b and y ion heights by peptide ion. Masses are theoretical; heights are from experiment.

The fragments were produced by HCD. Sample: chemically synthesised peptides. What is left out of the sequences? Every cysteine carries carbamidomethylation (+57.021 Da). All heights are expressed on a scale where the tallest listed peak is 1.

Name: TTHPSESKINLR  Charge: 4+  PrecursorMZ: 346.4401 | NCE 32
515.330	1.00 y4
402.246	0.94 y3
175.119	0.82 y1
730.457	0.57 y6
946.532	0.57 y8
522.296	0.33 y9^2
643.425	0.24 y5
859.500	0.24 y7
473.769	0.23 y8^2
288.203	0.21 y2
365.732	0.12 y6^2

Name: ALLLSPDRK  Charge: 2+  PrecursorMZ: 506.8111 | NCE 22
602.326	1.00 y5
414.751	0.89 y7^2
298.213	0.73 b3
715.410	0.71 y6
515.294	0.50 y4
185.128	0.43 b2
828.494	0.33 y7
498.329	0.21 b5
411.297	0.19 b4
303.214	0.18 y2
471.293	0.13 y8^2
358.208	0.12 y6^2
710.408	0.06 b7
301.666	0.03 y5^2
147.113	0.02 y1
866.509	0.02 b8
418.241	0.01 y3

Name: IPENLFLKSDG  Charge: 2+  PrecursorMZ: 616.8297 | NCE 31
560.288	1.00 y10^2
406.193	0.19 y4
666.346	0.17 y6
454.230	0.13 b4
893.473	0.13 y8
519.277	0.11 y5
714.382	0.11 b6
1119.568	0.11 y10
211.144	0.10 b2
1022.515	0.10 y9
278.098	0.07 y3
567.314	0.05 b5
579.314	0.05 b10^2
779.430	0.05 y7
340.187	0.04 b3
191.066	0.03 y2
827.466	0.03 b7
521.800	0.02 b9^2
955.561	0.02 b8

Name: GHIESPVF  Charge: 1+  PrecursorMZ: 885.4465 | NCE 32
195.088	1.00 b2
308.172	0.66 b3
524.246	0.42 b5
437.214	0.36 b4
362.207	0.15 y3
720.367	0.12 b7
449.239	0.07 y4
621.299	0.04 b6

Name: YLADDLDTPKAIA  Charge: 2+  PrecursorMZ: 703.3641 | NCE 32
277.155	1.00 b2
1129.573	0.84 y11
499.324	0.63 y5
1058.536	0.26 y10
600.372	0.22 y6
943.509	0.16 y9
715.398	0.15 y7
348.192	0.14 b3
1203.589	0.13 b11
828.483	0.11 y8
1242.658	0.10 y12
203.139	0.07 y2
463.219	0.07 b4
402.271	0.06 y4
578.246	0.06 b5
806.357	0.06 b7
602.298	0.04 b11^2

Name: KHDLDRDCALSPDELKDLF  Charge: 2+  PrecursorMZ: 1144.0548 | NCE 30
1004.973	1.00 b17^2
1061.515	0.88 b18^2
947.460	0.43 b16^2
522.292	0.27 y4
883.412	0.27 b15^2
826.870	0.25 b14^2
976.499	0.25 y8
1224.579	0.22 b10
880.427	0.18 b7
1080.007	0.18 y18^2
609.299	0.15 b5
1311.611	0.15 b11
381.188	0.12 b3
635.376	0.10 y5
1011.478	0.10 y17^2
1063.531	0.10 y9
762.349	0.08 b13^2
764.419	0.08 y6
266.161	0.05 b2
765.400	0.05 b6
1111.495	0.05 b9
1523.691	0.05 b13

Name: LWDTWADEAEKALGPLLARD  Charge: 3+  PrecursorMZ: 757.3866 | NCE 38
741.425	1.00 y7
925.547	0.76 y9
854.509	0.60 y8
300.171	0.43 b2
684.404	0.42 y6
1053.641	0.38 y10
361.183	0.22 y3
1182.684	0.22 y11
1253.721	0.20 y12
474.267	0.19 y4
415.198	0.17 b3
1497.791	0.15 y14
290.146	0.13 y2
134.045	0.12 y1
1382.764	0.11 y13
784.918	0.10 y15^2
1568.828	0.10 y15
587.351	0.09 y5
877.957	0.09 y16^2
985.995	0.08 y18^2
527.324	0.06 y10^2
691.886	0.06 y13^2
749.399	0.06 y14^2
342.706	0.04 y6^2
294.179	0.03 y5^2
516.245	0.03 b4

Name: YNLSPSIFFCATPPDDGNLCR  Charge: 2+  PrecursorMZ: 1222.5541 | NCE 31
1043.458	1.00 y9
619.298	0.30 y5
278.114	0.23 b2
734.325	0.20 y6
849.352	0.17 y7
1144.505	0.15 y10
1375.573	0.13 y12
1215.542	0.11 y11
391.198	0.10 b3
946.405	0.08 y8
1522.641	0.08 y13
478.230	0.06 b4
1669.710	0.05 y14
775.398	0.04 b7
335.150	0.03 y2
983.943	0.03 y17^2
175.119	0.02 y1
922.467	0.02 b8

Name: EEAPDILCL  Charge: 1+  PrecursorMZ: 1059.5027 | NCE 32
730.380	1.00 y6
655.293	0.89 b6
292.133	0.74 y2
330.130	0.50 b3
768.377	0.47 b7
542.209	0.34 b5
405.217	0.31 y3
801.417	0.28 y7
259.092	0.25 b2

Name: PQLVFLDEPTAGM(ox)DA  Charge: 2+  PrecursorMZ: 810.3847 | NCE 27
678.276	1.00 y7
438.271	0.46 b4
339.203	0.45 b3
942.493	0.31 b8
226.119	0.28 b2
585.340	0.26 b5
698.424	0.24 b6
813.451	0.24 b7
409.139	0.23 y4
480.176	0.21 y5
352.117	0.18 y3
205.082	0.09 y2
1211.631	0.09 b11
807.319	0.08 y8
1182.498	0.08 y11
1140.594	0.07 b10
1268.652	0.07 b12
581.224	0.05 y6
1035.430	0.05 y10
922.346	0.04 y9
1039.546	0.02 b9
1415.688	0.01 b13

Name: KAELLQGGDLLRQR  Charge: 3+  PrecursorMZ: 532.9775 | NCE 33
734.915	1.00 y13^2
699.397	0.60 y12^2
578.333	0.33 y10^2
634.875	0.32 y11^2
343.227	0.21 y5^2
521.791	0.19 y9^2
457.762	0.10 y8^2
175.119	0.06 y1
513.285	0.06 b10^2
442.266	0.05 b4
555.350	0.05 b5
200.139	0.04 b2
685.447	0.04 y5
329.182	0.03 b3
303.178	0.02 y2
912.479	0.02 b9
1025.563	0.02 b10
569.827	0.01 b11^2
914.517	0.01 y8